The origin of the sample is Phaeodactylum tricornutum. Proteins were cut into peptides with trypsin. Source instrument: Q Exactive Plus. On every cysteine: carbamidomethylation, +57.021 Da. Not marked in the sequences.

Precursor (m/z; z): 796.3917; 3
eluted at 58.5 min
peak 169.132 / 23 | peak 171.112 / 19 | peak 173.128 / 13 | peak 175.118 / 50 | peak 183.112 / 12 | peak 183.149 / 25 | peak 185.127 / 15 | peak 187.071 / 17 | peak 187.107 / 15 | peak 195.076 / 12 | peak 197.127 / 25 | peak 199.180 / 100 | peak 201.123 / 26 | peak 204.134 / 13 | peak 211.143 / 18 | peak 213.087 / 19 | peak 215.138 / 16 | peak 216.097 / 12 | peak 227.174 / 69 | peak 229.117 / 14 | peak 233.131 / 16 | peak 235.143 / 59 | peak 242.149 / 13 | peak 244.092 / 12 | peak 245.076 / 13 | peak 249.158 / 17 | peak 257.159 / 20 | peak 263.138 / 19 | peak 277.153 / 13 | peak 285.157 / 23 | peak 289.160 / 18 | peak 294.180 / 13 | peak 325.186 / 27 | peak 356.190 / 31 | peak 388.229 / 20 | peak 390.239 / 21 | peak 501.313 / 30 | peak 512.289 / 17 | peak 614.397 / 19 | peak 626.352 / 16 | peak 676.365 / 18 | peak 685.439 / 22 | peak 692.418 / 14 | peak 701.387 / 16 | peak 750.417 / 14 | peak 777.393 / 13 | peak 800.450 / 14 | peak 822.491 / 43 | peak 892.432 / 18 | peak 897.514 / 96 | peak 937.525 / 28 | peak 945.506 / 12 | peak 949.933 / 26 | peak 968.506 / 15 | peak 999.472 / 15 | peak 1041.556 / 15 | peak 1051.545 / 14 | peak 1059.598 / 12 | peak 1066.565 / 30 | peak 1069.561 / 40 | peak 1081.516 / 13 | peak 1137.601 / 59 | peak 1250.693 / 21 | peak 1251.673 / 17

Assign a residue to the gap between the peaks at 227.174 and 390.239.
For a gap of 163.065, the match is tyrosine (Y), with residue mass 163.063.

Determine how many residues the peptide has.
The peptide is 21 residues long.

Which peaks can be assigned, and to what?
199.180	a(2)
227.174	b(2)
235.143	YV-CO internal
1137.601	y(10)
175.118	y(1)
822.491	y(7)
1066.565	y(9)
501.313	y(4)
937.525	y(8)
949.933	y(17)²⁺
197.127	TL-H2O internal
685.439	y(6)
1250.693	y(11)
390.239	b(3)
388.229	y(3)
614.397	y(5)
263.138	YV internal
289.160	y(2)
892.432	y(16)²⁺
676.365	y(12)²⁺
249.158	LY-CO internal
215.138	TL internal
185.127	LA internal
999.472	y(18)²⁺
277.153	LY internal
245.076	ED internal
777.393	y(14)²⁺

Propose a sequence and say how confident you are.
LLYVDDDSDTLAEDHALLVNR, probable, 90%

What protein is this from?
Uncharacterized protein (PHATRDRAFT_47590, B7G469), residues 483 to 503.

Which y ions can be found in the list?
y1, y2, y3, y4, y5, y6, y7, y8, y9, y10, y11, y12, y14, y16, y17 and y18.

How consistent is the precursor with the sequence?
The calculated m/z equals 796.3957; accordingly, the error equals -5.0 ppm.